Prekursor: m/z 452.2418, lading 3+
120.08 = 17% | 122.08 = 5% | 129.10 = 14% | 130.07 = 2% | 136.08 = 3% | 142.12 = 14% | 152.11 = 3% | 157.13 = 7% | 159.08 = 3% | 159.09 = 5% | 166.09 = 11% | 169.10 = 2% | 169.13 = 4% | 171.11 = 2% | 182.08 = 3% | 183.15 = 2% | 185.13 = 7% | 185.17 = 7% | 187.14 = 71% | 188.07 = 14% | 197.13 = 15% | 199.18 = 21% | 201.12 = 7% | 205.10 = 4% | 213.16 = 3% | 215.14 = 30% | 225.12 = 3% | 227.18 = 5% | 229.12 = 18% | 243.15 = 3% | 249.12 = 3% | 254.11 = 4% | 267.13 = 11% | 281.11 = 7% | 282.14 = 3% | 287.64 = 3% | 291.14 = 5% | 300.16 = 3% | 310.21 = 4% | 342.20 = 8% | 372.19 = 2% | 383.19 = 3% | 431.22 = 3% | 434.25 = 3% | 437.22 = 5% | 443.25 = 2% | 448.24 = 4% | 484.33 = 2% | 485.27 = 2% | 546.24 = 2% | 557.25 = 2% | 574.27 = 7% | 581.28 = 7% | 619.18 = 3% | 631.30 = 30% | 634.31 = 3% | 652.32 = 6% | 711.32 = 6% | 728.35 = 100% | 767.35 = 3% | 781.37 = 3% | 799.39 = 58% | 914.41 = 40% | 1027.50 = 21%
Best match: ITIIDAPGHRDF
Estimated confidence: 99%
Monoisotopic mass: 1353.7041 Da; Taxon: Caenorhabditis elegans; Stretches of unproven order: I1-T2
Explained peaks: y1 = 166.09 | y2 = 281.11 | y3 = 437.22 | y4 = 574.27 | y4++ = 287.64 | y5 = 631.30 | y6 = 728.35 | y7 = 799.39 | y8 = 914.41 | y9 = 1027.50 | b2 = 215.14 | y4-NH3 = 557.25 | y6-NH3 = 711.32 | y7-H2O = 781.37 | b2-H2O = 197.13 | b3-H2O = 310.21 | a2 = 187.14 | int. AP = 169.10 | int. II-CO = 199.18 | int. ID-CO = 201.12 | int. II = 227.18 | int. ID = 229.12 | int. IDA = 300.16 | int. IID = 342.20 | int. TIID = 443.25 | int. PGHR = 448.24 | F immonium = 120.08

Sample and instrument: The sample originates from Caenorhabditis elegans. The sample: strain: syp-4::ha(ie29); gfp::cosa-1(meIs8); genotype: HA-tagged SYP-4, GFP-tagged COSA-1; material: meiotic nuclei from germline; time: young adult (48 hours after L1); medium: peptone-enriched nematode growth medium with E. coli OP50; treatment: bait: anti-HA antibody (SYP-4::HA); extract: anti-HA immunoprecipitation, in-gel digestion. The digesting enzyme was chymotrypsin.